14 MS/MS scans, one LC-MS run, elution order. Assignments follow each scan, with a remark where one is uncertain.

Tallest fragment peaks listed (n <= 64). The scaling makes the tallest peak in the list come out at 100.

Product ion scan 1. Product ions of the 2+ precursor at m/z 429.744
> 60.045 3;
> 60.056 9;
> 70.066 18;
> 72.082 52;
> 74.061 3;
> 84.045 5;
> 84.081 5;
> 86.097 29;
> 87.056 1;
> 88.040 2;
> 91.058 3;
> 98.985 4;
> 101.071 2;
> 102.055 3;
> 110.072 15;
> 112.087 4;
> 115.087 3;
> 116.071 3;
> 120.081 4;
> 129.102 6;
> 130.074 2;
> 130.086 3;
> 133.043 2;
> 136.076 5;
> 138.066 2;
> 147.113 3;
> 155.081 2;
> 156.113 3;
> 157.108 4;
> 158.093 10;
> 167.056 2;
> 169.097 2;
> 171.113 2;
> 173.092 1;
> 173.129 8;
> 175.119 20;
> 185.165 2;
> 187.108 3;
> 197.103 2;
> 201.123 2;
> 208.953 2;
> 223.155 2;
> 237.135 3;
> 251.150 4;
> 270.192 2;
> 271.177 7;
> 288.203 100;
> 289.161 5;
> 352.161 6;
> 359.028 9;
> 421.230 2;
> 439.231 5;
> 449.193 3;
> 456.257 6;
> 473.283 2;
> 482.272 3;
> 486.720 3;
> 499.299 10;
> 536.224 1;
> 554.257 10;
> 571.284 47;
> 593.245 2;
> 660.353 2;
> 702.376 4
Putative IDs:
1. RGLEDLR: 75%
Measured neutral mass: 857.473 Da
Annotation: 175.119 -> y1 +R, 288.203 -> y2 +L, 702.376 -> y6, 456.257 -> b4, 571.284 -> b5 +D, 157.108 -> y1-H2O, 158.093 -> y1-NH3, 270.192 -> y2-H2O, 271.177 -> y2-NH3, 197.103 -> b2-NH3, 439.231 -> b4-NH3, 554.257 -> b5-NH3, 421.230 -> parent-NH3^2+, 171.113 -> internal GL, 84.045 -> imm. E-H2O, 86.097 -> imm. L/I, 88.040 -> imm. D, 102.055 -> imm. E, 112.087 -> imm. R-NH3

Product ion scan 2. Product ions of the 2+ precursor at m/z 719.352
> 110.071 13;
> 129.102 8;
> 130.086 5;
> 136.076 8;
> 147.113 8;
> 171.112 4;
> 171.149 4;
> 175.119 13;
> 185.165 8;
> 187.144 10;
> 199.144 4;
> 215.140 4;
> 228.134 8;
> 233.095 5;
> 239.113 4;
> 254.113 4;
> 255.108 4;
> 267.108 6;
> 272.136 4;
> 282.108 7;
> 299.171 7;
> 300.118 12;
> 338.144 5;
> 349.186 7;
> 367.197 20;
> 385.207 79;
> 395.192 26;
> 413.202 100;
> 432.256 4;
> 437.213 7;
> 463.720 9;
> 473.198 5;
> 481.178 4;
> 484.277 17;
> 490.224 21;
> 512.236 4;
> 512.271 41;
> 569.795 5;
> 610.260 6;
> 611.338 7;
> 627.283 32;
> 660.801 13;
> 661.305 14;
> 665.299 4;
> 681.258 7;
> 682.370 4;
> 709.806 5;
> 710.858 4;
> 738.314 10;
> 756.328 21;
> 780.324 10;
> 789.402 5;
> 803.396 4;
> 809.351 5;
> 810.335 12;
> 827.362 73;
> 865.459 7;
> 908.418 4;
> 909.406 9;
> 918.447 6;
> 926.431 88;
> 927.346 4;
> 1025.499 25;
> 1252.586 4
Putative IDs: none found
Measured neutral mass: 1436.689 Da

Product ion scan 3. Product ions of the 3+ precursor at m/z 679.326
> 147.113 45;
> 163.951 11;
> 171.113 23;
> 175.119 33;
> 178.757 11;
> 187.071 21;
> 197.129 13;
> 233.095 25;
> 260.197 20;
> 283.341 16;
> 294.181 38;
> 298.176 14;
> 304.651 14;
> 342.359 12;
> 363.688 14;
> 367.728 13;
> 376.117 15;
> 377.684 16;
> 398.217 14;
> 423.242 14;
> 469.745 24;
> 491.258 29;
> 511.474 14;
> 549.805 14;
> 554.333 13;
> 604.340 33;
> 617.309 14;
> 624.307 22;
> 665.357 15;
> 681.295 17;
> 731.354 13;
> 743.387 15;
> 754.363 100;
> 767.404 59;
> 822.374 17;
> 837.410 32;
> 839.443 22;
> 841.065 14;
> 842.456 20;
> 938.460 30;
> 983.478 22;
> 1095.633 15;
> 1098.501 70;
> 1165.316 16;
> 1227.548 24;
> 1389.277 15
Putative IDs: no peptide assigned
Measured neutral mass: 2034.956 Da

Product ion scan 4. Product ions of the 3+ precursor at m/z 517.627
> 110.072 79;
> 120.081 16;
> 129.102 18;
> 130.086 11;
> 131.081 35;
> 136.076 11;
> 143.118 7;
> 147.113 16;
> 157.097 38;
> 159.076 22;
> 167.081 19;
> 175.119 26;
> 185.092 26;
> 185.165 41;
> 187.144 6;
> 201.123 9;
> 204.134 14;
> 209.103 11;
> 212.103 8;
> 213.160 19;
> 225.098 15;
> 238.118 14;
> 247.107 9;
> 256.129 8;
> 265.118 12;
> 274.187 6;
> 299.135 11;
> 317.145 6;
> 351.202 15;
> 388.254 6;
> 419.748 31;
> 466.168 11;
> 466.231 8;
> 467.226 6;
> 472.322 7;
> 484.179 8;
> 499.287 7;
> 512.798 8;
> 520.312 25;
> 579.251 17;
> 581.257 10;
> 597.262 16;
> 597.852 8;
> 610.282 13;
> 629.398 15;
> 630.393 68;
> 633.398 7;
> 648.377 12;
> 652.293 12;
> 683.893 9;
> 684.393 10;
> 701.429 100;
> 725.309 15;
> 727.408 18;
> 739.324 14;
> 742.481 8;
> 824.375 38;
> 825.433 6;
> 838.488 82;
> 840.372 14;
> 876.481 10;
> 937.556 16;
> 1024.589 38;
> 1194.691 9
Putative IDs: unknown
Measured neutral mass: 1549.859 Da

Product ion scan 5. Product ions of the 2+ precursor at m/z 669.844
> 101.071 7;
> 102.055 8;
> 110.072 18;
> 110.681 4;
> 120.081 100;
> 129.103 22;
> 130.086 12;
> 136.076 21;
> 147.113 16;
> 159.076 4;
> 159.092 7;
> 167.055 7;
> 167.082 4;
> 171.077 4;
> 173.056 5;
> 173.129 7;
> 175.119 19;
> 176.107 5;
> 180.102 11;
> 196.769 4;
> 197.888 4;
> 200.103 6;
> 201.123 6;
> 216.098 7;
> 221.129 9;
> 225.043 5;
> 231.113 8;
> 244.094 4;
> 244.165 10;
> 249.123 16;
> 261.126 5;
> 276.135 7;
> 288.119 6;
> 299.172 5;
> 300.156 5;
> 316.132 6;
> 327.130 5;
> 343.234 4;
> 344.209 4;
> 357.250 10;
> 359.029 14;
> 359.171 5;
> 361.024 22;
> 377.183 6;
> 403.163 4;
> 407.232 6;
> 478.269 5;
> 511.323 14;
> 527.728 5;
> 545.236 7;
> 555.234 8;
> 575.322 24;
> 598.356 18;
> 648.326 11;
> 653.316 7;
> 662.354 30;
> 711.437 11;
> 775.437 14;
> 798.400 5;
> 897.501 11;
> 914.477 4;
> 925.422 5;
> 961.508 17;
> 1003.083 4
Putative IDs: not identified
Measured neutral mass: 1337.673 Da

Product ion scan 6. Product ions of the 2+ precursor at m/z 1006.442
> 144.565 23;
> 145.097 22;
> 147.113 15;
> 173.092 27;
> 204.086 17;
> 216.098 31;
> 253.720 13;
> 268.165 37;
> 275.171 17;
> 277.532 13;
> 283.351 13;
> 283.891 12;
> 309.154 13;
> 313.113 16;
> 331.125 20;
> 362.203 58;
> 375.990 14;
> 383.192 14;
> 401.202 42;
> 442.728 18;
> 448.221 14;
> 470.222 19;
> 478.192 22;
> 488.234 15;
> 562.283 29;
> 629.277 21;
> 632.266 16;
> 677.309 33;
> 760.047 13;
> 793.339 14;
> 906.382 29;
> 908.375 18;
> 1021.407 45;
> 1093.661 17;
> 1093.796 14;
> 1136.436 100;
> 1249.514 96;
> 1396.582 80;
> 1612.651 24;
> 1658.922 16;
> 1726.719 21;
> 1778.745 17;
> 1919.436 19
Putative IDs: no reliable match
Measured neutral mass: 2010.869 Da

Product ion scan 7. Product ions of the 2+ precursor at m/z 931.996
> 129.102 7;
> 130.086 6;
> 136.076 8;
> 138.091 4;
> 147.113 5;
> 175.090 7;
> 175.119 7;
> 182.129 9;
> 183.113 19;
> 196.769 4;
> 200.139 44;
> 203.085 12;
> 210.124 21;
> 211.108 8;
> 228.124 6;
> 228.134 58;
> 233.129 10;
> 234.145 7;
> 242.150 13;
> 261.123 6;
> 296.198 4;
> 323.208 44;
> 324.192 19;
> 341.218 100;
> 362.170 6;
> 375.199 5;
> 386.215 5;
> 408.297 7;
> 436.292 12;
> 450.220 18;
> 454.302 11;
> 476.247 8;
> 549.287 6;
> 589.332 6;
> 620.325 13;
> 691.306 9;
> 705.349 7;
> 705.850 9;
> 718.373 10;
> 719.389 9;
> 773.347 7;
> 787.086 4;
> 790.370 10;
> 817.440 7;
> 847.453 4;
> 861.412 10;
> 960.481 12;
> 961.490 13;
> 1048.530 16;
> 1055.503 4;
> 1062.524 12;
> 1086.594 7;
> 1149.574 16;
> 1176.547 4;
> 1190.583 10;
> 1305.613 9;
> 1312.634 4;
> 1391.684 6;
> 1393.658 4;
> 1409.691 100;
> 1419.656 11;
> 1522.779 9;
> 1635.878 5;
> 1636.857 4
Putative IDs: not identified
Measured neutral mass: 1861.977 Da
A peptide near this m/z would explain some peaks: AMLQNDQMNVELTAER/2 at m/z 931.94, with 175.119 -> y1, 203.085 -> b2, 375.199 -> y3, 476.247 -> y4, 589.332 -> y5, 718.373 -> y6, 817.440 -> y7, 1062.524 -> y9, 1190.583 -> y10, 1305.613 -> y11, 1419.656 -> y12

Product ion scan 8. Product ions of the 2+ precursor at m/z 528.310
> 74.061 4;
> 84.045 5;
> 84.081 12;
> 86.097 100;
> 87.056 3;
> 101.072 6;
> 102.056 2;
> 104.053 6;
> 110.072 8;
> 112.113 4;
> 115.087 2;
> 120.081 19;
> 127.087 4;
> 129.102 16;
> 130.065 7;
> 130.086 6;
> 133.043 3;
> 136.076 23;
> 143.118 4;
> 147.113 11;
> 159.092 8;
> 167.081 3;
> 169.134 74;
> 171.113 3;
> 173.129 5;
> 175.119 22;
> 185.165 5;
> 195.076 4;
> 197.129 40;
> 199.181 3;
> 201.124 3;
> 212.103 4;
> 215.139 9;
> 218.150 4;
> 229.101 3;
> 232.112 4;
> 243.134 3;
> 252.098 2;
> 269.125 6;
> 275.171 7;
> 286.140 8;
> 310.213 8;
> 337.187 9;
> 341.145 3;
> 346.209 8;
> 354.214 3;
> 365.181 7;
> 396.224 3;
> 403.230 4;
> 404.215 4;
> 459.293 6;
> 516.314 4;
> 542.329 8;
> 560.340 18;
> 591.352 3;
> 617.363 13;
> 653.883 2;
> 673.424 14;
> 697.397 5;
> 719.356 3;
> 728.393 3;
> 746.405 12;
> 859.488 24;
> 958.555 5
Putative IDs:
1. PVLETLIDR: 90%
Elemental formula: C47H82N12O15 | Matched intensity: 52% | Measured neutral mass: 1054.605 Da | Residues whose order the peaks leave open: I7-D8
Annotation: 175.119 -> y1 +R, 403.230 -> y3 +ID, 516.314 -> y4 +L, 617.363 -> y5 +T, 746.405 -> y6 +E, 859.488 -> y7 +L, 958.555 -> y8 +V, 197.129 -> b2 +PV, 310.213 -> b3 +L, 728.393 -> y6-H2O, 169.134 -> a2, 215.139 -> internal TL, 243.134 -> internal LE, 74.061 -> imm. T, 84.045 -> imm. E-H2O, 86.097 -> imm. L/I, 102.056 -> imm. E

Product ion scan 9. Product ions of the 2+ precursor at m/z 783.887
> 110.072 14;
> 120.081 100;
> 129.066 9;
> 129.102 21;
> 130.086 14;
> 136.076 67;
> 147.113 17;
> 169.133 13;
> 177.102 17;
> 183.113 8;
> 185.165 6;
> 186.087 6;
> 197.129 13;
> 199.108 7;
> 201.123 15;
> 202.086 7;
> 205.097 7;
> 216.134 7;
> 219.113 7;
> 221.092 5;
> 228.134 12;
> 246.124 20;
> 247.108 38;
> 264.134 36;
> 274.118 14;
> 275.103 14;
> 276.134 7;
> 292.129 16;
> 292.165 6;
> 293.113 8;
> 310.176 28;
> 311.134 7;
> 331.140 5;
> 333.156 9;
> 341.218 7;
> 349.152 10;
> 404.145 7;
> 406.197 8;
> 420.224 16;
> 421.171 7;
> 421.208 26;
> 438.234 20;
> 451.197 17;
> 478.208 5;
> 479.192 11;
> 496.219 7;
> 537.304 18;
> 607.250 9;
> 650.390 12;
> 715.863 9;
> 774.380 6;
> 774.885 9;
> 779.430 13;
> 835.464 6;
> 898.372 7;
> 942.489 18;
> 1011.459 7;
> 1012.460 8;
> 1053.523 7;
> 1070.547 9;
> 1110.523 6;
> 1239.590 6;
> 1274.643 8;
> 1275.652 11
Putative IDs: no reliable match
Measured neutral mass: 1565.759 Da

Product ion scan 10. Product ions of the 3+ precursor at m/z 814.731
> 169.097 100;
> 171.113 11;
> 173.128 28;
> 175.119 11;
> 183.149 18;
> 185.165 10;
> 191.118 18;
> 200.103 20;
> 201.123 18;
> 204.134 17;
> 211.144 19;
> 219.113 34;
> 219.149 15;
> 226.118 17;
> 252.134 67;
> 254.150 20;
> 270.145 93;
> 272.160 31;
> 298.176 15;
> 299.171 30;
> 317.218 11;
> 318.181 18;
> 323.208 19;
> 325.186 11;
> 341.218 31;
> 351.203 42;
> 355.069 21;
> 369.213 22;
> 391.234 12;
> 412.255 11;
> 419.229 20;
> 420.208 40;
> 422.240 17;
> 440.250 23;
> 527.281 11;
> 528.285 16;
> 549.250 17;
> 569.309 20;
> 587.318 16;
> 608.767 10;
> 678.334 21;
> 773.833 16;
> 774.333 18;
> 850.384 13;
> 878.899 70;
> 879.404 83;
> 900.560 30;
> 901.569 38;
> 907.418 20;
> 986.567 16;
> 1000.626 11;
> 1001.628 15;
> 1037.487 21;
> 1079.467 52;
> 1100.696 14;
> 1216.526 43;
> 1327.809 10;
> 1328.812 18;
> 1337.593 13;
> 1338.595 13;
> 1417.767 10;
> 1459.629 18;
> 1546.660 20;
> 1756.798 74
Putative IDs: none found
Measured neutral mass: 2441.171 Da

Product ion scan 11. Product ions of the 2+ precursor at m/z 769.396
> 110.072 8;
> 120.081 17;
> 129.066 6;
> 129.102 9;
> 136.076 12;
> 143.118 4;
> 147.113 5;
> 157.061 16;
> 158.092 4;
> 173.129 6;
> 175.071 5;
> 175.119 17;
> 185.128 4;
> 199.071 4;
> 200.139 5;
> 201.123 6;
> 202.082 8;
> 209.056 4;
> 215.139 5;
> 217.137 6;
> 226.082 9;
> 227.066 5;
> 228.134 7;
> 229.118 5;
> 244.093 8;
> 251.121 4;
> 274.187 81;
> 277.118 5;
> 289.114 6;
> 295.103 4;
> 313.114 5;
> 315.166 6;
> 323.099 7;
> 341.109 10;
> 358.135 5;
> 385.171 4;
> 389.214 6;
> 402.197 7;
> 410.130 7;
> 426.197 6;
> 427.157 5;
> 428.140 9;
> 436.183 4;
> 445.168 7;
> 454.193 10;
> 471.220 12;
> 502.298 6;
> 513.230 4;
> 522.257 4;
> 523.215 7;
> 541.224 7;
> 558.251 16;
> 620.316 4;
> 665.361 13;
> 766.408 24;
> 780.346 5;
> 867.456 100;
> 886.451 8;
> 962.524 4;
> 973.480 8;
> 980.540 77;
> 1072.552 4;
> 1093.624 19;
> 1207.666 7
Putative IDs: no reliable match
Measured neutral mass: 1536.777 Da

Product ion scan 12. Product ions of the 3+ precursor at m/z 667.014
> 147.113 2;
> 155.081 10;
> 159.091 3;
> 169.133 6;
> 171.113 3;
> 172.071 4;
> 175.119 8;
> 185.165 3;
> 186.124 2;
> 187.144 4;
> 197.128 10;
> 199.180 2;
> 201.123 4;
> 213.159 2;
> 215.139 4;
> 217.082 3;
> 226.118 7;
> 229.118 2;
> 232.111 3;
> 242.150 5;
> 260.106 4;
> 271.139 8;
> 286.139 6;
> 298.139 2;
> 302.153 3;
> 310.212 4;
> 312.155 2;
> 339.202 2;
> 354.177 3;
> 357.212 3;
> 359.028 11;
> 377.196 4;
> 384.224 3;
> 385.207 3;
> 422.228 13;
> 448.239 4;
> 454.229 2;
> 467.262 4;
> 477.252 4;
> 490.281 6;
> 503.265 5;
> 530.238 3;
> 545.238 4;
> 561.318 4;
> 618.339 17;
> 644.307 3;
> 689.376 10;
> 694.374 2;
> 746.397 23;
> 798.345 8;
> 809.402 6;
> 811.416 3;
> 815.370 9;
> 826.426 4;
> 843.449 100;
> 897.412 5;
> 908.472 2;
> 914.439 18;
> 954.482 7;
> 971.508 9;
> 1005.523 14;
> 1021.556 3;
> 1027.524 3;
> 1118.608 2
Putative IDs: no peptide assigned
Measured neutral mass: 1998.020 Da

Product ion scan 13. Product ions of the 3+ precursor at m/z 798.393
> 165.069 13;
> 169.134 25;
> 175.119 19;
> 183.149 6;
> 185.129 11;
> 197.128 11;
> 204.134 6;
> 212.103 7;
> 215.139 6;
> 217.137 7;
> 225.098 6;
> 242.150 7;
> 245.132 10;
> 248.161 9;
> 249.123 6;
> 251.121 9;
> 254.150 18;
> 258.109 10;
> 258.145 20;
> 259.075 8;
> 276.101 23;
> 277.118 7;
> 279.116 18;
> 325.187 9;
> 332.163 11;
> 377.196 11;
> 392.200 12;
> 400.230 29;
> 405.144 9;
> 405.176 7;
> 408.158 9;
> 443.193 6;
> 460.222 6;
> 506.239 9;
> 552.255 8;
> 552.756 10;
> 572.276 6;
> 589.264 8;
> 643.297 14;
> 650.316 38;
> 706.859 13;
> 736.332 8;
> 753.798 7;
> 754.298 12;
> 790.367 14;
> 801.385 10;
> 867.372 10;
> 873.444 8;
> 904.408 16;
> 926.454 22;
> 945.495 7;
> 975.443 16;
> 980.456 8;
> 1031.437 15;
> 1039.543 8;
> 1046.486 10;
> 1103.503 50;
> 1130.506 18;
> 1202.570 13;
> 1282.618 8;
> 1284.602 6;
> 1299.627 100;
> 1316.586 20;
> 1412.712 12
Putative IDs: none found
Measured neutral mass: 2392.157 Da

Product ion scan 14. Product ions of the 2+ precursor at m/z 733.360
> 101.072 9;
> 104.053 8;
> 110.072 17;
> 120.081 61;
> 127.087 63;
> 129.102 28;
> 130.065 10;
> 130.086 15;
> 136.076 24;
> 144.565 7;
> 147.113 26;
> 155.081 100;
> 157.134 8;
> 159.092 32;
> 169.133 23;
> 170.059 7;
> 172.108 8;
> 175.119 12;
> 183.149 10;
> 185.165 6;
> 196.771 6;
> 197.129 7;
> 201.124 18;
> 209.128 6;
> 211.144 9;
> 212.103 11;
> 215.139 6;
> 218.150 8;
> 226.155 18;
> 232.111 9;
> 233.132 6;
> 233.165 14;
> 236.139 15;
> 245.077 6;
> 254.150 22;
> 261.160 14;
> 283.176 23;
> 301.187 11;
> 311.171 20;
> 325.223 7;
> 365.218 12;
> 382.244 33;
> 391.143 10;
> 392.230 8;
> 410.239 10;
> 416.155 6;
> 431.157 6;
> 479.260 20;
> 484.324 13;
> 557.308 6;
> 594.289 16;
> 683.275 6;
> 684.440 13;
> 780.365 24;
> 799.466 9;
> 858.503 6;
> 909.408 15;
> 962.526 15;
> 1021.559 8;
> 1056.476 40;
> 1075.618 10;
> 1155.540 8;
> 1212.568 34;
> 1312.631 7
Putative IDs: unassigned
Measured neutral mass: 1464.705 Da

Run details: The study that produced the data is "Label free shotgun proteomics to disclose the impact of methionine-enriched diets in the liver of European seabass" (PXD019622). Source organism: Dicentrarchus labrax. Recorded for this sample: material: liver; time: 85 days of feeding. The proteins underwent trypsin digestion. The spectra were recorded on Q Exactive.